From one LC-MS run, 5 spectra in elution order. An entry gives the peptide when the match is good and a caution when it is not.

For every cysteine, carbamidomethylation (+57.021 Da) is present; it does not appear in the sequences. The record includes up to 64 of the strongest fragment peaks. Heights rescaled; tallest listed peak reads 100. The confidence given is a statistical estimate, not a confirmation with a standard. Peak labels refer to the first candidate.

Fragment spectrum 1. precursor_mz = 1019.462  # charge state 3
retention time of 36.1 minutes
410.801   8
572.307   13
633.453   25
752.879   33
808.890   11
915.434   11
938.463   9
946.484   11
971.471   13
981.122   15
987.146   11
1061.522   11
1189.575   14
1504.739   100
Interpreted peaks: 572.307 is y5; 752.879 is y14²⁺; 946.484 is y9; 1061.522 is y10; 1189.575 is y11; 1504.739 is y14
Candidates, best first:
1. S[+79.9663]EPVKEESSELEQPFAQDTSSVGPDRK (0.20)
2. SEPVKEESS[+79.9663]ELEQPFAQDTSSVGPDRK (0.20)
3. SEPVKEES[+79.9663]SELEQPFAQDTSSVGPDRK (0.20)

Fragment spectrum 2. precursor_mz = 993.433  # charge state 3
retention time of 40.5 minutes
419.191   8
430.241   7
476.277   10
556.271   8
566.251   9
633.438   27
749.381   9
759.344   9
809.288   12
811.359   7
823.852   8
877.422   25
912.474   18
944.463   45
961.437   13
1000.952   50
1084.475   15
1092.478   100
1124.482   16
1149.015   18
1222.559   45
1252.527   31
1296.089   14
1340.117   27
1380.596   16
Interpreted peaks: 419.191 is b4-H2O; 476.277 is y4; 566.251 is b5-H2O; 759.344 is y13²⁺; 823.852 is y14²⁺; 877.422 is y8; 1000.952 is y17²⁺; 1092.478 is y19-H3PO4²⁺; 1149.015 is y20-H3PO4²⁺; 1222.559 is y21-H3PO4²⁺; 1252.527 is y11; 1296.089 is y22-H3PO4²⁺; 1380.596 is y12
Candidates, best first:
1. TTSFFLNS[+79.9663]PEKEHQEMDEGSQSLEK (0.90)
PTMs: phosphorylation on S8 | Taxon: Homo sapiens

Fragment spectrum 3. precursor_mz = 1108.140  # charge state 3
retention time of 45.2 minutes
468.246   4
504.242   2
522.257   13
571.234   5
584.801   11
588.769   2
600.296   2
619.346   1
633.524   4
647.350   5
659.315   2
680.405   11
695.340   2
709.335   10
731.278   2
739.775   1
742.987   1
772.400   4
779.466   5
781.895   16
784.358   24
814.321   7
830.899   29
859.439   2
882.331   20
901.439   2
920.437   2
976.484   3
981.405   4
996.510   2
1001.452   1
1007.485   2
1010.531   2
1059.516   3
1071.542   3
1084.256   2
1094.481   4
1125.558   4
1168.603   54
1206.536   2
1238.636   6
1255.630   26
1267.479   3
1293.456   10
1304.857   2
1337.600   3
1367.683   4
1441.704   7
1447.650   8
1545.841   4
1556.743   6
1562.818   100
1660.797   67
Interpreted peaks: 504.242 is y4-H2O; 522.257 is y4; 571.234 is int(PSAEAD); 584.801 is y10²⁺; 647.350 is int(PGLELH); 659.315 is y5; 731.278 is b6; 739.775 is b13-NH3²⁺; 772.400 is y6; 814.321 is b7-H3PO4; 901.439 is y7; 996.510 is y8-H2O; 1071.542 is y9; 1168.603 is y10; 1255.630 is y11; 1267.479 is b23-NH3²⁺; 1293.456 is b11-H2O; 1441.704 is y12; 1556.743 is y13
Candidates, best first:
1. CDDSPRT[+79.9663]PSNTPSAEADWSPGLELHPDYK (0.60)
2. CDDS[+79.9663]PRTPSNTPSAEADWSPGLELHPDYK (0.10)
3. CDDSPRTPS[+79.9663]NTPSAEADWSPGLELHPDYK (0.10)
4. CDDSPRTPSNT[+79.9663]PSAEADWSPGLELHPDYK (0.05)
Taxon: Homo sapiens

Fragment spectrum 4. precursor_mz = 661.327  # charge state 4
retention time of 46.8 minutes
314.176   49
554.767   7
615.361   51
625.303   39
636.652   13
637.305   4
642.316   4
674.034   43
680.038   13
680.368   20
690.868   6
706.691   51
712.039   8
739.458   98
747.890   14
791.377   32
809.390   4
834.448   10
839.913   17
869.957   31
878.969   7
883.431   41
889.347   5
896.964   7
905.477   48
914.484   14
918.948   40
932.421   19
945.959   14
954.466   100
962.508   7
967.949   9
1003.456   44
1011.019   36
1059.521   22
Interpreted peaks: 314.176 is b3; 625.303 is y5; 791.377 is y7-H3PO4; 839.913 is y14-H3PO4²⁺; 883.431 is y15-H3PO4²⁺; 889.347 is y7; 918.948 is y16-H3PO4²⁺; 932.421 is y15²⁺; 954.466 is y17-H3PO4²⁺; 967.949 is y16²⁺; 1003.456 is y17²⁺; 1011.019 is y18-H3PO4²⁺; 1059.521 is y19-H3PO4²⁺
Candidates, best first:
1. ALELPLAASSIPRPRT[+79.9663]PS[+79.9663]PESHR (0.55)
2. ALELPLAASS[+79.9663]IPRPRTPS[+79.9663]PESHR (0.25)
Taxon: Homo sapiens

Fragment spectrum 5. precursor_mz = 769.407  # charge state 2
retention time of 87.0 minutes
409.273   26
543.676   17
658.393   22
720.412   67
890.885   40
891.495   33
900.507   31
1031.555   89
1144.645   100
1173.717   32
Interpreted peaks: 658.393 is y6; 720.412 is precursor-H3PO4²⁺; 900.507 is y8; 1031.555 is y9; 1144.645 is y10
Candidates, best first:
1. T[+79.9663]VLIMELINNVAK (0.90)
PTMs: phosphorylation on T1 | Taxon: Homo sapiens

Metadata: Species of origin: Homo sapiens. This study builds and validates an enrichment method, Response Marker Enrichment Analysis, for inferring the effects of drugs on cancer cells from proteomics data. In this phosphoproteomics set, three acute myeloid leukaemia cell lines (P31/FUJ, MV4-11, HL-60) were treated with cytarabine for 2, 6 or 24 hours or left as controls, in triplicate, to build compound activity marker signatures. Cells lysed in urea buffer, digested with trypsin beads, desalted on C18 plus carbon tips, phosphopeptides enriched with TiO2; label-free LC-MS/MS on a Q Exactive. Sample conditions: strain: MV4-11; material: acute myeloid leukaemia cell line cells; health: acute myeloid leukaemia; extract: phosphopeptide enrichment (TiO2). The digest was prepared with trypsin. Run on Q Exactive.